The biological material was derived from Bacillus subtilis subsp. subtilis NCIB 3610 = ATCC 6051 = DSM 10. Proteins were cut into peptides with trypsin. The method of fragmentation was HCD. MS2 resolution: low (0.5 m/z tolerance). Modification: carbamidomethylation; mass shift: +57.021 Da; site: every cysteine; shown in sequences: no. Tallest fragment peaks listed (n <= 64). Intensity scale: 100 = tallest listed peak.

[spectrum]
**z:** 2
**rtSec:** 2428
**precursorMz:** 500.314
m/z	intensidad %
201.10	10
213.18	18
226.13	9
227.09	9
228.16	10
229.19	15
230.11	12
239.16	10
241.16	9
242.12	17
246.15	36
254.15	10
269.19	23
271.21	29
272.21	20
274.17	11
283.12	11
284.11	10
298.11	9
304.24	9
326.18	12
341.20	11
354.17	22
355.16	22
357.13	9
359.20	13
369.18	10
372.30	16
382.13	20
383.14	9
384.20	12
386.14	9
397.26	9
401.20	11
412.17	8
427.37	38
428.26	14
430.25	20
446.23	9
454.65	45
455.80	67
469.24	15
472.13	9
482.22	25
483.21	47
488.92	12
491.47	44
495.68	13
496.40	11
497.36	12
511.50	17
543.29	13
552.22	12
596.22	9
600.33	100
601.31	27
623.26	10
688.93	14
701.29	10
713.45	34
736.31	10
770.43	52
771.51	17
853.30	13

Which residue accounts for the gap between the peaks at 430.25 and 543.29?
Here the gap is 113.04, a match for leucine or isoleucine (L/I) with its residue mass of 113.08.

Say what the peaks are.
246.15 (y2); 359.20 (y3); 430.25 (y4); 543.29 (y5); 600.33 (y6); 713.45 (y7); 770.43 (y8); 230.11 (b3); 228.16 (y2-H2O); 341.20 (y3-H2O); 382.13 (b5-H2O); 552.22 (b7-H2O); 623.26 (b8-H2O); 491.47 (precursor-H2O++); 601.31 (y6 isotope); 771.51 (y8 isotope)

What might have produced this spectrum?
AGTGLGLAIVK 0.99

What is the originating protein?
Sensor histidine kinase ResE (resE, P35164), residues 549 to 559.

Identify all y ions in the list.
y2, y3, y4, y5, y6, y7 and y8.

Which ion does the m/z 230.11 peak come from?
Ion b3 is the peak at m/z 230.11: the first 3 residues (AGT), charge 1+.

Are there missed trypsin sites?
Count: 0.